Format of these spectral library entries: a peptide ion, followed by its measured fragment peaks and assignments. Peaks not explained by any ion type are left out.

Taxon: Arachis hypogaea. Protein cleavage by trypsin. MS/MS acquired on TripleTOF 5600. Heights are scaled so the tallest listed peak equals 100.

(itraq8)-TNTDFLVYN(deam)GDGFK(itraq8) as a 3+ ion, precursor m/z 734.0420
136.074 55 Y immonium
145.059 2 internal N(deam)G-CO
173.054 6 internal N(deam)G
198.087 2 internal NT-H2O
216.098 2 internal NT
217.082 2 internal TD
279.096 2 internal YN(deam)
288.085 6 internal N(deam)GD
305.213 10 intact tag
345.105 3 internal N(deam)GDG
406.260 11 b1
451.147 3 internal YN(deam)GD
451.319 37 y1
502.293 2 b2-H2O
520.300 14 b2
593.365 2 a3
598.383 10 y2
603.334 2 b3-H2O
621.350 6 b3
655.411 30 y3
718.360 8 b4-H2O
736.378 3 b4
770.448 7 y4
827.464 17 y5
855.458 26 a5
865.444 4 b5-H2O
883.453 100 b5
924.483 3 y6-H2O
925.467 2 y6-NH3
942.488 21 y6
968.540 8 a6
996.541 60 b6
1067.605 2 a7
1087.547 2 y7-H2O
1095.616 17 b7
1105.539 4 y7
1204.631 2 y8
Assignment confidence: 0.99

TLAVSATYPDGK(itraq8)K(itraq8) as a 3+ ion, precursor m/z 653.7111
136.076 15 Y immonium
143.117 13 internal AV-CO
171.112 5 internal AV
185.129 5 internal LA
187.143 100 a2
215.138 75 b2
286.176 37 b3
385.240 4 b4
451.326 16 y1
470.828 7 y3++
744.428 6 y8++
787.954 19 y9++
1152.709 33 y5
1315.767 11 y6
1416.847 7 y7
1556.882 3 y9-H2O
1673.950 10 y10
1745.013 8 y11
Assignment confidence: 0.99

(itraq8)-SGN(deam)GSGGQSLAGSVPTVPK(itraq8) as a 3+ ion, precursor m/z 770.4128
305.212 21 intact tag
392.237 17 b1
449.261 10 b2
548.374 100 y2
564.288 27 b3
690.323 9 b5-H2O
691.307 6 b5-NH3
708.344 8 b5
747.357 6 b6-H2O
765.373 20 b6
805.350 9 b7-NH3
822.390 6 b7
827.532 6 y5-H2O
845.546 55 y5
950.453 20 b8
950.495 7 y18-H2O++
1019.468 37 b9-H2O
1037.475 51 b9
1088.671 6 y8
1150.569 7 b10
1347.621 9 b13-H2O
Assignment confidence: 0.98

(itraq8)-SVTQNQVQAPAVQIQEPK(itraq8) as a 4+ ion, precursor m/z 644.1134
200.102 5 internal QA
214.154 5 internal QI-CO
228.132 14 internal QV
230.112 9 internal TQ
240.133 8 internal APA
242.150 8 internal QI
243.107 11 internal QN
258.108 8 internal QE
268.164 20 internal PAV
299.172 7 internal VQA
392.241 40 b1
396.226 24 internal VQAP
451.319 35 y1
463.315 10 a2
473.298 10 b2-H2O
491.312 41 b2
548.370 100 y2
574.341 20 b3-H2O
592.361 19 b3
659.400 5 y3-H2O
677.412 4 y3
702.411 8 b4-H2O
720.417 31 b4
787.477 4 y4-H2O
788.443 8 y4-NH3
805.474 11 y4
834.454 35 b5
918.560 6 y5
934.522 6 a6
962.528 19 b6
1044.583 4 b7-NH3
1061.579 8 b7
1189.663 6 b8
1243.663 4 b9-NH3
1260.686 8 b9
1313.768 4 y9
Assignment confidence: 0.99

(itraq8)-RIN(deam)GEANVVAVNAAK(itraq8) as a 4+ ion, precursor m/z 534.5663
305.213 25 intact tag
345.213 37 b3++
438.245 11 b5++
451.316 63 y1
461.306 6 b1
522.360 35 y2
593.404 8 y3
595.365 5 y9++
689.432 15 b3
707.432 10 y4
729.424 5 b4-NH3
946.527 9 b6
1060.571 100 b7
1159.621 40 b8
1329.738 15 b10
Assignment confidence: 0.95